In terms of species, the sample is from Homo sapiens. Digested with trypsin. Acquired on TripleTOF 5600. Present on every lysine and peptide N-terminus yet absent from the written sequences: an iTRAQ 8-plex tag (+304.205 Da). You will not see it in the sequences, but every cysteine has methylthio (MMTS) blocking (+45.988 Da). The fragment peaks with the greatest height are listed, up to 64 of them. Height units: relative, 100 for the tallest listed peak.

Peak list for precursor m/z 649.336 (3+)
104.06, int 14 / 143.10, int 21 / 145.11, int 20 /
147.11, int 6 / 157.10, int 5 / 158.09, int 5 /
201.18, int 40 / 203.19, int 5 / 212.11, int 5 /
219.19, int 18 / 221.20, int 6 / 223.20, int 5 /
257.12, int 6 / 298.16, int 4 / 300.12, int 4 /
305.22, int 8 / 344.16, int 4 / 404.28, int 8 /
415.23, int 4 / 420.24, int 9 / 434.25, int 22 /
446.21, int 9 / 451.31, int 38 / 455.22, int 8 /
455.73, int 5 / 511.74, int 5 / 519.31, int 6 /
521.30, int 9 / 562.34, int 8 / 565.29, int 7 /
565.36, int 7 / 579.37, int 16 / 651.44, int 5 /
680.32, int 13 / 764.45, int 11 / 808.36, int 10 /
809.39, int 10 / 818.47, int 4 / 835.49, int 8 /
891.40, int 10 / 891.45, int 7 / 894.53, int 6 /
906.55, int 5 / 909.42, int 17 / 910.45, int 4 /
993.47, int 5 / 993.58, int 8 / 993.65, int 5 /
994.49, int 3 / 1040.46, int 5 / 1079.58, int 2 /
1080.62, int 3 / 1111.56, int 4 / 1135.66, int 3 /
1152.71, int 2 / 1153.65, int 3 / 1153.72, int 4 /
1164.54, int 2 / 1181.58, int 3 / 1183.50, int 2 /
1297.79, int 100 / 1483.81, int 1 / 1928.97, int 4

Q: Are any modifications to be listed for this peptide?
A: Negative.

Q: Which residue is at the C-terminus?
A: K (lysine).

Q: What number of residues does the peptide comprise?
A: 12 residues in total.

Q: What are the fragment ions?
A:
mz,ion
257.12,int(AAN)
434.25,b_1
451.31,y_1
562.34,y_2-17
565.29,b_2
579.37,y_2
680.32,b_3
764.45,y_4
818.47,y_5-17
835.49,y_5
891.40,b_5-18
909.42,b_5
1040.46,b_6

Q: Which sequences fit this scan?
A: {"EMDQTMAANAQK": "99%"}

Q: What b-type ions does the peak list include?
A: b1, b2, b3, b5 and b6.